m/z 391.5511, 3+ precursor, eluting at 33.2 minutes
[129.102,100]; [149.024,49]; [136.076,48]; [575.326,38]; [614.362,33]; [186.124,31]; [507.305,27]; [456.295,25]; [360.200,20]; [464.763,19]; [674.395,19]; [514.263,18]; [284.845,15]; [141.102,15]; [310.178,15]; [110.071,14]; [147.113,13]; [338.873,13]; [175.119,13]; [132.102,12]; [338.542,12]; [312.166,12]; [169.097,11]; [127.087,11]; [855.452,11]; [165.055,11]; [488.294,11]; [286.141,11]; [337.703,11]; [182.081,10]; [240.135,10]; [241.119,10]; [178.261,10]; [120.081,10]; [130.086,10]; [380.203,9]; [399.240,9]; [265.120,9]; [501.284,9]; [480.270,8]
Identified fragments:
ion	m/z
y1	175.119
y3	360.200
y4	488.294
y5	575.326
y6	674.395
y6^2	337.703
y9^2	480.270
a2	186.124
internal-VAD	286.141
Putative peptide: NVADVVSKGQR
Posterior probability: 0.99
Modified residues: none | Molecular formula: C48H85N17O17 | Error: +0.5 ppm | Bond coverage: 6 of 10 | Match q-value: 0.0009 | Protein: ATP-dependent RNA helicase DHX8 (DHX8, Q14562) | Organism: Homo sapiens | Residues the ladder does not order: N1-V2, A3-V5, G9-Q10

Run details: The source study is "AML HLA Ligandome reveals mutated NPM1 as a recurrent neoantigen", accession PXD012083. The specimen is from Homo sapiens. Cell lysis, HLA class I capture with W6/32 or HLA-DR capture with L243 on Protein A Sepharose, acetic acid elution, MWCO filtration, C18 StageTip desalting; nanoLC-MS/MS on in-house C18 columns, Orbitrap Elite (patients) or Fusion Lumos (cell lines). Sample conditions: clinical group: acute myeloid leukemia; extract: HLA-bound peptides (immunoprecipitation). Sample preparation did not include digestion with a protease. Fragmentation type: HCD.